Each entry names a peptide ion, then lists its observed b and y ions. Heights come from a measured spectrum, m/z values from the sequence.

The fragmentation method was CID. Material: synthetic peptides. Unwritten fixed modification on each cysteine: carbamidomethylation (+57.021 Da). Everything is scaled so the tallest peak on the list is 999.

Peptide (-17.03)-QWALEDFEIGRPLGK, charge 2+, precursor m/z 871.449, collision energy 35
  298.119: 100 "b2"
  317.218: 20 "y3"
  369.156: 480 "b3"
  414.271: 320 "y4"
  482.240: 290 "b4"
  508.798: 140 "y9++"
  566.311: 100 "y10++"
  570.372: 240 "y5"
  611.282: 220 "b5"
  627.394: 999 "y6"
  630.833: 170 "y11++"
  687.375: 240 "y12++"
  713.344: 20 "b12++"
  722.893: 160 "y13++"
  726.309: 250 "b6"
  740.478: 709 "y7"
  769.886: 40 "b13++"
  798.396: 10 "b14++"
  815.933: 60 "y14++"
  1002.420: 80 "b8"
  1016.589: 649 "y9"
  1115.504: 50 "b9"
  1131.616: 559 "y10"
  1172.526: 220 "b10"
  1260.658: 240 "y11"
  1328.627: 460 "b11"
  1373.742: 20 "y12"
  1538.764: 80 "b13"
  1595.785: 90 "b14"

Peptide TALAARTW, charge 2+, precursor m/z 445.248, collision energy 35
  173.092: 539 "b2"
  205.097: 130 "y1"
  286.176: 440 "b3"
  306.145: 90 "y2"
  343.203: 20 "b7++"
  357.213: 360 "b4"
  359.206: 799 "y6++"
  394.724: 30 "y7++"
  428.250: 200 "b5"
  462.246: 150 "y3"
  533.283: 679 "y4"
  584.352: 100 "b6"
  604.320: 999 "y5"
  685.399: 150 "b7"
  717.404: 969 "y6"
  788.441: 10 "y7"

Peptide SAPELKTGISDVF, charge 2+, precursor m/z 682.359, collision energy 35
  265.155: 10 "y2"
  467.214: 20 "y4"
  498.256: 40 "b5"
  550.285: 90 "b11++"
  580.298: 20 "y5"
  599.819: 330 "b12++"
  603.324: 999 "y11++"
  626.351: 60 "b6"
  637.319: 30 "y6"
  638.843: 40 "y12++"
  738.367: 20 "y7"
  866.462: 50 "y8"
  897.504: 70 "b9"
  979.546: 20 "y9"
  984.536: 10 "b10"
  1099.563: 50 "b11"
  1198.631: 10 "b12"
  1205.641: 10 "y11"

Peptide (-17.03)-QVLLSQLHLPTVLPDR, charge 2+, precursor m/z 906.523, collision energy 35
  324.192: 40 "b3"
  387.199: 110 "y3"
  437.276: 110 "b4"
  500.283: 110 "y4"
  508.300: 20 "b9++"
  524.308: 70 "b5"
  580.843: 10 "y10++"
  599.351: 20 "y5"
  652.366: 40 "b6"
  688.388: 70 "y12++"
  700.399: 50 "y6"
  744.930: 40 "y13++"
  765.451: 210 "b7"
  797.452: 999 "y7"
  801.472: 40 "y14++"
  910.536: 40 "y8"
  1015.594: 539 "b9"
  1047.595: 370 "y9"
  1112.646: 30 "b10"
  1160.679: 130 "y10"
  1213.694: 20 "b11"
  1288.737: 40 "y11"
  1312.762: 70 "b12"
  1375.769: 50 "y12"
  1425.846: 150 "b13"
  1637.926: 40 "b15"

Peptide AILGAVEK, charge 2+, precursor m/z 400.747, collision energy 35
  185.128: 350 "b2"
  298.213: 100 "b3"
  308.687: 60 "y6++"
  365.229: 10 "y7++"
  446.261: 20 "y4"
  503.282: 250 "y5"
  616.366: 999 "y6"
  654.382: 20 "b7"

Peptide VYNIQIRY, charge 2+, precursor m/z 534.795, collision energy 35
  182.081: 833 "y1"
  263.139: 266 "b2"
  338.182: 366 "y2"
  377.182: 266 "b3"
  403.730: 67 "y6++"
  444.259: 833 "b7++"
  451.266: 366 "y3"
  485.261: 133 "y7++"
  490.266: 266 "b4"
  579.325: 666 "y4"
  618.325: 166 "b5"
  692.409: 266 "y5"
  731.409: 166 "b6"
  806.452: 999 "y6"
  887.510: 866 "b7"
  969.515: 67 "y7"

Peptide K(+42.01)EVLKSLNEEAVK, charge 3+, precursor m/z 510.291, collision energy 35
  147.113: 30 "y1"
  246.181: 10 "y2"
  300.155: 170 "b2"
  317.218: 50 "y3"
  345.177: 20 "y6++"
  364.221: 20 "b6++"
  399.224: 210 "b3"
  420.763: 40 "b7++"
  445.235: 30 "y8++"
  446.261: 80 "y4"
  477.785: 40 "b8++"
  542.306: 10 "b9++"
  565.824: 240 "y10++"
  575.304: 100 "y5"
  606.827: 100 "b10++"
  615.359: 999 "y11++"
  640.403: 40 "b5"
  642.346: 110 "b11++"
  679.880: 240 "y12++"
  689.346: 290 "y6"
  691.880: 30 "b12++"
  727.435: 60 "b6"
  802.430: 60 "y7"
  840.519: 10 "b7"
  889.463: 120 "y8"
  954.562: 10 "b8"
  1017.557: 10 "y9"
  1083.604: 20 "b9"

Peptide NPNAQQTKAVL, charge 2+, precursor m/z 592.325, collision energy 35
  212.103: 10 "b2"
  231.170: 30 "y2"
  397.183: 20 "b4"
  430.302: 20 "y4"
  441.725: 30 "b8++"
  477.244: 589 "b9++"
  486.777: 20 "y9++"
  525.242: 30 "b5"
  526.778: 999 "b10++"
  531.350: 20 "y5"
  535.304: 70 "y10++"
  653.300: 30 "b6"
  659.409: 20 "y6"
  754.348: 40 "b7"
  787.467: 30 "y7"
  858.504: 30 "y8"
  882.443: 40 "b8"
  953.480: 160 "b9"
  1052.548: 20 "b10"

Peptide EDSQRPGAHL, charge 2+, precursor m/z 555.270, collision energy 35
  245.077: 20 "b2"
  269.161: 130 "y2"
  340.198: 10 "y3"
  397.219: 10 "y4"
  433.236: 659 "y8++"
  489.723: 999 "b9++"
  490.749: 160 "y9++"
  494.272: 420 "y5"
  616.269: 290 "b5"
  650.373: 110 "y6"
  713.321: 10 "b6"
  770.343: 20 "b7"
  778.432: 30 "y7"
  841.380: 240 "b8"
  865.464: 50 "y8"
  978.439: 20 "b9"

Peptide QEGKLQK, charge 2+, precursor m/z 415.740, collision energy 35
  147.113: 333 "y1"
  258.108: 400 "b2"
  258.679: 33 "y4++"
  275.171: 133 "y2"
  287.190: 333 "y5++"
  342.687: 533 "b6++"
  351.711: 133 "y6++"
  388.255: 666 "y3"
  443.225: 33 "b4"
  516.350: 67 "y4"
  556.309: 100 "b5"
  573.372: 999 "y5"
  684.367: 466 "b6"
  702.414: 166 "y6"

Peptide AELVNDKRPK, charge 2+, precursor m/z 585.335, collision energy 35
  201.087: 100 "b2"
  244.166: 140 "y2"
  314.171: 220 "b3"
  379.219: 30 "y6++"
  385.706: 60 "b7++"
  400.267: 170 "y3"
  413.239: 100 "b4"
  428.754: 200 "y7++"
  463.756: 50 "b8++"
  485.296: 999 "y8++"
  512.283: 70 "b9++"
  527.282: 40 "b5"
  528.362: 759 "y4"
  549.817: 70 "y9++"
  642.309: 190 "b6"
  643.389: 130 "y5"
  757.432: 529 "y6"
  770.404: 30 "b7"
  856.500: 150 "y7"
  926.505: 230 "b8"
  969.584: 30 "y8"

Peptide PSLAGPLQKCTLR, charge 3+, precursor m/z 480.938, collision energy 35
  175.119: 10 "y1"
  185.092: 70 "b2"
  275.144: 20 "y4++"
  298.176: 50 "b3"
  339.192: 30 "y5++"
  369.213: 70 "b4"
  389.251: 20 "y3"
  403.221: 20 "y6++"
  426.235: 20 "b5"
  459.763: 30 "y7++"
  508.289: 70 "y8++"
  523.287: 10 "b6"
  536.800: 280 "y9++"
  549.281: 80 "y4"
  572.319: 569 "y10++"
  628.861: 999 "y11++"
  633.847: 20 "b12++"
  636.372: 20 "b7"
  672.377: 909 "y12++"
  677.376: 270 "y5"
  764.430: 20 "b8"
  805.435: 20 "y6"